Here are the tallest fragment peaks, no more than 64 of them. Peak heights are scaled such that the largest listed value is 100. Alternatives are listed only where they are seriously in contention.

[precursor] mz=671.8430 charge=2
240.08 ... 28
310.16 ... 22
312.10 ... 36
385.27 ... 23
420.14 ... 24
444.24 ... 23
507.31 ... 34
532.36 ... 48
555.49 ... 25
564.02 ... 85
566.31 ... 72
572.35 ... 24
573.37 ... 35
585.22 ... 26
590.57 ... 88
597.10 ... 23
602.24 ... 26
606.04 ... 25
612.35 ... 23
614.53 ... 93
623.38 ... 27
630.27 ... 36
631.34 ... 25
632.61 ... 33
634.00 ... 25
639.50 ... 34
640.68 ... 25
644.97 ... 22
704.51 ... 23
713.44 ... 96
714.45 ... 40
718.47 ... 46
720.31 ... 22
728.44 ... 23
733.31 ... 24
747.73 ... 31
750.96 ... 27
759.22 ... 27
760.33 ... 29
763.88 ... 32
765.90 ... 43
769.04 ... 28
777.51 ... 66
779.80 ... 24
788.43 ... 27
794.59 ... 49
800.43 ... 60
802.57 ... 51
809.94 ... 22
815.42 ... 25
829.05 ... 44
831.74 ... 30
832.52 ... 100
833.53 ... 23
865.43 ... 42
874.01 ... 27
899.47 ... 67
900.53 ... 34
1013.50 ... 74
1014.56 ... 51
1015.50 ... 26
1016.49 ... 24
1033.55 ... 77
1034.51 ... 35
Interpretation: DTINWFKQKY (confidence 0.99)
Precursor error: -0.2 ppm
Bonds covered: 7 of 9
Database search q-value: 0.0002
Protein match: Large ribosomal subunit protein uL5A (rpl1101, P0CT77)
Protein's organism: Schizosaccharomyces pombe
Observed mass: 1341.671 Da
Residues the ladder does not order: K7-Q8, K9-Y10
Peak labels:
310.16 y2
312.10 b3-H2O
420.14 y3-H2O
444.24 b4
507.31 y7 2+
564.02 y8 2+
566.31 y4
602.24 a5
612.35 b5-H2O
614.53 y9 2+
630.27 b5
713.44 y5
714.45 y5 iso1
760.33 b6-NH3
899.47 y6
900.53 y6 iso1
1013.50 y7
1014.56 y7 iso1
1033.55 b8
1034.51 b8 iso1

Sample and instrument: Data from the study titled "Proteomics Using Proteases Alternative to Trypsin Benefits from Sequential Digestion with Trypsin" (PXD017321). The sample comes from Schizosaccharomyces pombe OY26. Experimental condition: strain: oy26; material: whole cell lysate; extract: in-gel digest with AspN. The protease used was Asp-N. Fragment spectra were generated by CID and measured on LTQ Orbitrap Elite. Low-resolution MS/MS; allow 0.5 m/z on fragment masses.